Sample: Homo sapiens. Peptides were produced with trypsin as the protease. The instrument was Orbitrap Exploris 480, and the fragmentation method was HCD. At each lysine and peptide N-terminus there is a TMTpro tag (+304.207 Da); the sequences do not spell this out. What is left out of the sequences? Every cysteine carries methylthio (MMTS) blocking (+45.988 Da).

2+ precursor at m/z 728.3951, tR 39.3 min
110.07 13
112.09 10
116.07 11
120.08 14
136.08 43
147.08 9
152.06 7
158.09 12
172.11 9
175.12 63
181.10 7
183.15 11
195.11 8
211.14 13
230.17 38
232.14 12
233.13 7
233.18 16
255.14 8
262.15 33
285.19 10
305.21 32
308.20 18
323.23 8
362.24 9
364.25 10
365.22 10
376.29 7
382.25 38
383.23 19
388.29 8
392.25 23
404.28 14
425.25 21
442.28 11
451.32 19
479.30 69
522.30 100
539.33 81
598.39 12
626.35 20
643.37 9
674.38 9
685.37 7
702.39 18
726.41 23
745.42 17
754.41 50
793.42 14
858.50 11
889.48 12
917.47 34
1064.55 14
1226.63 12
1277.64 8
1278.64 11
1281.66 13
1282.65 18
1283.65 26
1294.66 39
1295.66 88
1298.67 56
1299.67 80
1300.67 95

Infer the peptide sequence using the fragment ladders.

Converting the precursor at m/z 728.3951 (2+) to neutral mass gives 1454.776 Da.

The y ions, taken from the C-terminus, build up from water plus a proton (19.018):
y1 175.12: +156.10 = R
y2 232.14: +57.02 = G
y4 442.28: +210.14 = possibly L/I + P
y5 539.33: +97.05 = P
y6 702.39: +163.06 = Y
y(n) 1064.55: +362.16 = a stretch that the mass alone does not identify
From the end of the y ladder to the whole peptide (MH+): 391.23 = S with the terminal +304.21

b ladder, starting at 1.007 for a proton, read from the N-terminus:
b1 392.25: +391.24 = S with the terminal +304.21
b3 626.35: +234.10 = possibly A + Y, or F + S, or H + P
b4 754.41: +128.06 = Q
b5 917.47: +163.06 = Y

Sequence with mass gaps: S[gap 234.10]QYP[gap 210.14]GR.

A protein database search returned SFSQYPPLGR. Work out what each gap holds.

The gap of 234.10 is FS, calculated 234.100.
The gap of 210.14 is PL, calculated 210.137.
Its calculated mass is 1454.784 Da, and the precursor gives 1454.776.

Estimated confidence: 99%
Marked peaks: [(112.09, "immonium R-NH3"), (120.08, "immonium F"), (136.08, "immonium Y"), (158.09, "y1-NH3"), (175.12, "y1"), (232.14, "y2"), (305.21, "intact tag"), (308.20, "PPL internal"), (364.25, "a1"), (365.22, "PPLG internal"), (392.25, "b1"), (425.25, "y4-NH3"), (442.28, "y4"), (522.30, "y5-NH3"), (539.33, "y5"), (626.35, "b3"), (685.37, "y6-NH3"), (702.39, "y6"), (726.41, "a4"), (754.41, "b4"), (889.48, "a5"), (917.47, "b5"), (1064.55, "y9")]